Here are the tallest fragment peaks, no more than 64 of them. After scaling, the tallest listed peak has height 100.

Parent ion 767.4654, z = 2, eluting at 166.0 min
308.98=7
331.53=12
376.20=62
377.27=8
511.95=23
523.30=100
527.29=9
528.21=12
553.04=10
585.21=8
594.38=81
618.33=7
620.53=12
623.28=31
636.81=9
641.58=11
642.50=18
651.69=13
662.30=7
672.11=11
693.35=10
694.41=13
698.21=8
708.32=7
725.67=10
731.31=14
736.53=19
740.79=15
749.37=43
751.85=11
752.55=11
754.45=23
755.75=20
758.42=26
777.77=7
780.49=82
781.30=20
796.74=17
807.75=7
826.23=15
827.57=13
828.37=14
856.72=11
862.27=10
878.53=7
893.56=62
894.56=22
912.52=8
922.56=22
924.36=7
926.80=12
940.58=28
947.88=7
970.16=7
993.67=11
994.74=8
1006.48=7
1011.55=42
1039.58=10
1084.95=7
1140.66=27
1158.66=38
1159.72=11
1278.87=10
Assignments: 376.20 y1 +K[TMT6plex], 523.30 y2 +F, 594.38 y3 +A, 780.49 y4 +W, 893.56 y5 +I, 1006.48 y6 +I, 528.21 b5, 754.45 b7 +II, 940.58 b8 +W, 1011.55 b9 +A, 1158.66 b10 +F, 623.28 b6-H2O, 736.53 b7-H2O, 922.56 b8-H2O, 993.67 b9-H2O, 1140.66 b10-H2O, 912.52 a8, 758.42 prec-H2O++, 377.27 y1 iso1, 781.30 y4 iso1, 894.56 y5 iso1, 994.74 b9-H2O iso1, 1159.72 b10 iso1
Sequences that fit:
#1 LVLDSIIWAFK[TMT6plex] (confident, 99%)
Modified residues: a TMT 6/10/11-plex tag on K11 | Precursor mass error: -0.5 ppm | Matched intensity: 61% | Backbone bonds with an ion: 6 of 10 | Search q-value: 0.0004 | Taxon: Homo sapiens | Order not fixed by the main ion series: L1-S5

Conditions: The sample is from Homo sapiens. Sample details: strain: SH-SY5Y; material: cell lysate; extract: streptavidin enrichment of probe-labelled proteins. Protease for the digest: trypsin. The spectra come from Orbitrap Fusion Lumos, and fragmentation was by CID. Fragment m/z values are accurate only to about 0.5.